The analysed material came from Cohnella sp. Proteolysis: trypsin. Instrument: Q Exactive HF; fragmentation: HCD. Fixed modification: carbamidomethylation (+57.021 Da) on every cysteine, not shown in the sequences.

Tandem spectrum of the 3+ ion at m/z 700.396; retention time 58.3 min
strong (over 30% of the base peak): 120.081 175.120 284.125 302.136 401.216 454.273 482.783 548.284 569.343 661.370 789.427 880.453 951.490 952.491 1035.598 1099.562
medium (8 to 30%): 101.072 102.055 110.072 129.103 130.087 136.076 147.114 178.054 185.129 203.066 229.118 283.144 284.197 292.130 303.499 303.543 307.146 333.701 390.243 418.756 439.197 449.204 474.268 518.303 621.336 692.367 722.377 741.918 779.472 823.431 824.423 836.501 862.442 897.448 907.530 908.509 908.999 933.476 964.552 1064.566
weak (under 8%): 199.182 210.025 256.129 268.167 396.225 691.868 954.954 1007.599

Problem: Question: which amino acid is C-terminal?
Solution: That is arginine (R).

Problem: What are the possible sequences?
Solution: RIDALPLGAGALAGTTFAIDR
Confidence: firm, 99%

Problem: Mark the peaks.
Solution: immonium F = 120.081 | y1 = 175.120 | int. PLG = 268.167 | b6++ = 333.701 | b7++ = 390.243 | int. PLGAG = 396.225 | b8++ = 418.756 | b9++ = 454.273 | y4 = 474.268 | b10++ = 482.783 | b11++ = 518.303 | b5 = 569.343 | y5 = 621.336 | y6 = 722.377 | b7 = 779.472 | y7 = 823.431 | b8 = 836.501 | y8-H2O = 862.442 | y8 = 880.453 | b9 = 907.530 | y9-H2O = 933.476 | y9 = 951.490 | b10 = 964.552 | a11 = 1007.599 | b11 = 1035.598 | y10 = 1064.566

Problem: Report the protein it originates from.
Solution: Argininosuccinate lyase (argH, A0ABT6TUH2, Cohnella hashimotonis), residues 189 to 209; it is shared, with other genes numbering 1.

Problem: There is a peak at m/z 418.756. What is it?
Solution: At m/z 418.756 the ion is b8++, which denotes the first 8 residues (RIDALPLG), charge 2+.

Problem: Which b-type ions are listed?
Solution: b5, b6, b7, b8, b9, b10 and b11.

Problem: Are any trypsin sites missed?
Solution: Uncut after R1; total 1.